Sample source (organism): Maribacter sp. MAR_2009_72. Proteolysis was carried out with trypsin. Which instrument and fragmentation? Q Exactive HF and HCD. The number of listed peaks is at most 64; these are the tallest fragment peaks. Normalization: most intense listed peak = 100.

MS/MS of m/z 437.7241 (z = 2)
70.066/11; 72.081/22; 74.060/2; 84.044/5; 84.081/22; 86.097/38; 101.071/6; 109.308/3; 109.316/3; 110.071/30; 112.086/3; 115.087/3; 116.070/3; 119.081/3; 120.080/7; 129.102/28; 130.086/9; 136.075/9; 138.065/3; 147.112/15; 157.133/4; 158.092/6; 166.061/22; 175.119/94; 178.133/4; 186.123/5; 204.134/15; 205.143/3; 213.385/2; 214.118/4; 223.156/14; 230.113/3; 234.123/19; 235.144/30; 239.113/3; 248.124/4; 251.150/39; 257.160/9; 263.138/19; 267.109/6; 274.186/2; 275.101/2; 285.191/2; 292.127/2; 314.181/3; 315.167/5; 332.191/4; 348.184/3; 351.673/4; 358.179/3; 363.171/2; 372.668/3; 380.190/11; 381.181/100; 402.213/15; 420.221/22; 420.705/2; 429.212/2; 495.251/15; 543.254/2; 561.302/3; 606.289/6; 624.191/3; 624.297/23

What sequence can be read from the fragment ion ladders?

Neutral precursor mass: 873.434 Da, from m/z 437.7241 at charge 2+.

The y-ion series, read from the C-terminus, with a start of 19.018 (water plus a proton):
y1 147.112: +128.094 = K
y2 204.134: +57.022 = G
y3 332.191: +128.057 = Q
y4 495.251: +163.060 = Y
y5 624.297: +129.046 = E
Subtract the last y ion from the whole peptide (MH+): 250.14 = a gap that fits H + L/I (order open)

The b ladder begins at 1.007 (a proton) and is read from the N-terminus:
b2 251.150: +250.143 = a gap that fits H + L/I (order open)
b3 380.190: +129.040 = E
b4 543.254: +163.064 = Y
Remainder from the last b ion to MH+ minus water: 313.18 = a gap, not read here

The steps fix <gap 250.143>EYQGK, where a mass stands for residues that they leave open.

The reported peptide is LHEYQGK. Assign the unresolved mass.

The gap of 250.143 is LH, calculated 250.143.
Peptide mass: 873.434 Da (calculated).

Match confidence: almost certain, 99%
Annotated peaks:
* 147.112 = y1
* 204.134 = y2
* 332.191 = y3
* 495.251 = y4
* 624.297 = y5
* 381.181 = y6 2+
* 251.150 = b2
* 380.190 = b3
* 543.254 = b4
* 129.102 = y1-H2O
* 130.086 = y1-NH3
* 186.123 = y2-H2O
* 314.181 = y3-H2O
* 315.167 = y3-NH3
* 606.289 = y5-H2O
* 372.668 = y6-NH3 2+
* 223.156 = a2
* 429.212 = parent-NH3 2+
* 239.113 = HE-CO internal
* 267.109 = HE internal
* 292.127 = YQ internal
* 84.044 = immonium E-H2O
* 84.081 = immonium K-NH3
* 86.097 = immonium L/I
* 101.071 = immonium Q
* 110.071 = immonium H
* 136.075 = immonium Y